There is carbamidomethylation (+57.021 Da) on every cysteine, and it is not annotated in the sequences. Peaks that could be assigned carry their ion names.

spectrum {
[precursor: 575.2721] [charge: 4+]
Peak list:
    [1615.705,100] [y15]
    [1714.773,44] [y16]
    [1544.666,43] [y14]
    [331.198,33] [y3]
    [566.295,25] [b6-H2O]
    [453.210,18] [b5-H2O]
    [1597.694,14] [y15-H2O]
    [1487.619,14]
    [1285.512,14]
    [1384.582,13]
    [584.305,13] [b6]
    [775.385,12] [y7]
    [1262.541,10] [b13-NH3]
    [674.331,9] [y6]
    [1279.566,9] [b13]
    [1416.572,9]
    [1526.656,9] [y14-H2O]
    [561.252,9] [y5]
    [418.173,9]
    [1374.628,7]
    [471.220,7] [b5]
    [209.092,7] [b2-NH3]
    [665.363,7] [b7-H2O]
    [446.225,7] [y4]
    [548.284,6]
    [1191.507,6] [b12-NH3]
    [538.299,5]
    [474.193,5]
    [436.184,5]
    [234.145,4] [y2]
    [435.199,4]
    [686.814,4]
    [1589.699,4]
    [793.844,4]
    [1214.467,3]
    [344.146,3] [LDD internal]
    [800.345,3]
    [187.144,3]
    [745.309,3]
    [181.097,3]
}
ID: QPGSTIVAGDIMAIMTLDDPSK plus a calcium ion in place of two protons (+37.947 Da), site not determined (confidence 90%)
Protein's organism: Saccharomyces cerevisiae

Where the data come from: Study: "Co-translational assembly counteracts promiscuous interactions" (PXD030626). The sample under study is from Saccharomyces cerevisiae. Recorded for this sample: material: affinity pull-down eluate. The enzyme used for digestion was trypsin. Measurements were performed with Orbitrap Fusion Lumos as the instrument. The peak lists were processed by MaxQuant, which moves fragments of known charge to their 1+ m/z.